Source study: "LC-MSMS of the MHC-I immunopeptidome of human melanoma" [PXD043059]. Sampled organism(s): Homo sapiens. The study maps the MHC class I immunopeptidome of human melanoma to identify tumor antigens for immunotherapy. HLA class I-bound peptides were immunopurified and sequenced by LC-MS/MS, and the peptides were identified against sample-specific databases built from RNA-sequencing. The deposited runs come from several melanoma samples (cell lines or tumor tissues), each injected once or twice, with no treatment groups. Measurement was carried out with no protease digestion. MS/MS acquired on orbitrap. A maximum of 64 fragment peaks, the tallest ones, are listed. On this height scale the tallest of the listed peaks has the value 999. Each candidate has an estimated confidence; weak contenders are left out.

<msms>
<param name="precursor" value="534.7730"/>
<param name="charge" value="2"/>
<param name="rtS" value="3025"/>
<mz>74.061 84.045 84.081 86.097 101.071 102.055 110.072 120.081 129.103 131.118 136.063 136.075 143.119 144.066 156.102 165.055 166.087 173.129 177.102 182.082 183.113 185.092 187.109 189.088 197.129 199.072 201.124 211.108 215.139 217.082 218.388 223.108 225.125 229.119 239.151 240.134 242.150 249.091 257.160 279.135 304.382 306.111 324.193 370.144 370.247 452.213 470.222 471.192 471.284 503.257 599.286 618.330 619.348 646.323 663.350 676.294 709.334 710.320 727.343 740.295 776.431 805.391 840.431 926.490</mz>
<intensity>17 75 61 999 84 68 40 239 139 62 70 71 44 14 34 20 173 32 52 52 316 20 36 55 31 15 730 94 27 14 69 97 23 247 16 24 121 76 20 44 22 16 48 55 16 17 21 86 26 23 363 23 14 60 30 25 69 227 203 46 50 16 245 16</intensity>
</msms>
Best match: EVLQKTM[Oxidation]GF
Certainty: almost certain
Runners-up: none
PTMs: oxidation on M7
Mass error: -0.6 ppm
Intensity explained: 73%
Protein match: Importin-7 (IPO7, O95373)
Protein positions: 406-414
Protein's organism: Homo sapiens
Measured neutral mass: 1067.531 Da
Residues the ladder does not order: E1-V2
Interpreted peaks: 74.061 (T immonium) | 84.045 (E-H2O immonium) | 84.081 (K-NH3 immonium) | 86.097 (L/I immonium) | 101.071 (Q immonium) | 102.055 (a1) | 120.081 (F immonium) | 166.087 (y1) | 201.124 (a2) | 211.108 (b2-H2O) | 223.108 (y2) | 229.119 (b2) | 242.150 (int. LQ) | 249.091 (int. TM[Oxidation]) | 257.160 (int. QK) | 306.111 (int. TM[Oxidation]G) | 324.193 (b3-H2O) | 370.144 (y3) | 370.247 (int. LQK) | 471.192 (y4) | 599.286 (y5) | 663.350 (y6-CH4SO) | 709.334 (y6-H2O) | 710.320 (y6-NH3) | 727.343 (y6) | 776.431 (y7-CH4SO) | 840.431 (y7)